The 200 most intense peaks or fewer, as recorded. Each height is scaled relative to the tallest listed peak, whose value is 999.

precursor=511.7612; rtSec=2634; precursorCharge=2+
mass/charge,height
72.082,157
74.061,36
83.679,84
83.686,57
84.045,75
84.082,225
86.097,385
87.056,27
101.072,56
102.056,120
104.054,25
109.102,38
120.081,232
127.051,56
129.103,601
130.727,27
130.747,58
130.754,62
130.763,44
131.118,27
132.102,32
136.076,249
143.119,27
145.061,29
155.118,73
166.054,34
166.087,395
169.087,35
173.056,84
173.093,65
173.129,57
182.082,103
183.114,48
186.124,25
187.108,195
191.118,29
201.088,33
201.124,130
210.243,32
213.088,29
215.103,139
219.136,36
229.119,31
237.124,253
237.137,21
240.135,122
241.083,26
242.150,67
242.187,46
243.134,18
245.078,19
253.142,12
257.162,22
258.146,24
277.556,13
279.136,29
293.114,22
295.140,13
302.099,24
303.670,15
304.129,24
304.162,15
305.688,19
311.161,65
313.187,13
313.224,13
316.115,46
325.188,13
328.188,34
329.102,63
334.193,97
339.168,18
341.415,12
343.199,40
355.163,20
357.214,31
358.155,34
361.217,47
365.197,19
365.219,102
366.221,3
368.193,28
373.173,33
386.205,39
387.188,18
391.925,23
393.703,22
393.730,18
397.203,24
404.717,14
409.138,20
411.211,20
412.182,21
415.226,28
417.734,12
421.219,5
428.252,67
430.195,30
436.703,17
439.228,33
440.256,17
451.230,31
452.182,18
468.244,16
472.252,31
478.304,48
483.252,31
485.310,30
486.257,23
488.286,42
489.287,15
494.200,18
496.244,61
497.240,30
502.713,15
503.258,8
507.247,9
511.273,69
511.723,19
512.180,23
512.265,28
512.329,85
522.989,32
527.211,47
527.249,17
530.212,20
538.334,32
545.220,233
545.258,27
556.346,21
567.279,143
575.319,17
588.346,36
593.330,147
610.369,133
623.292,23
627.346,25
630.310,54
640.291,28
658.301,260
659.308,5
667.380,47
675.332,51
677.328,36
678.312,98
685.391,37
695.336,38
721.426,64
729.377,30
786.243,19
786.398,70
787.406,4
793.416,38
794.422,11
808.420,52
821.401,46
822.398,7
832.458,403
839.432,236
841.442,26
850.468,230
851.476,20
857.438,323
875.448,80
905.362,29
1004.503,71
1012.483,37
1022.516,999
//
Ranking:
1. GDEKDIKAF, probability 0.99
Mods: none; Formula: C45H71N11O16; Mass error: -0.2 ppm; Intensity explained: 48%; Backbone bonds with an ion: 8 of 8; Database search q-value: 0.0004; From protein: Proliferation marker protein Ki-67 (MKI67, P46013); Position in protein: 1182-1190; Taxon: Homo sapiens
Assignments:
1022.52  precursor+
832.46  y7-H2O+
166.09  y1+
86.10  Imm-L/I
857.44  b8+
658.30  b6+
237.12  y2+
839.43  b8-H2O+
545.22  b5+
120.08  Imm-F
850.47  y7+
84.08  Imm-K-NH3
593.33  y5+
102.06  Imm-E
365.22  y3+
173.06  b2+
84.05  Imm-E-H2O
786.40  b7+
428.25  internal DIKA
721.43  y6+
630.31  a6+
478.30  y4+
527.21  b5-H2O+
361.22  y6++
373.17  internal DEK
483.25  y8++
357.21  internal KDI
485.31  internal KDIK
430.20  b4+
145.06  a2+
640.29  b6-H2O+
302.10  b3+
486.26  internal EKDI
393.70  b7++
412.18  b4-H2O+
851.48  y7+ M+1
355.16  internal DEK-H2O
575.32  y5-H2O+
313.22  internal IKA
659.31  b6+ M+1
787.41  b7+ M+1
366.22  y3+ M+1

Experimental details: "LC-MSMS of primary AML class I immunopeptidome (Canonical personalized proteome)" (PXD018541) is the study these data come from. Derived from Homo sapiens. The peptides were not produced by a protease digestion step. MS used: Q Exactive HF.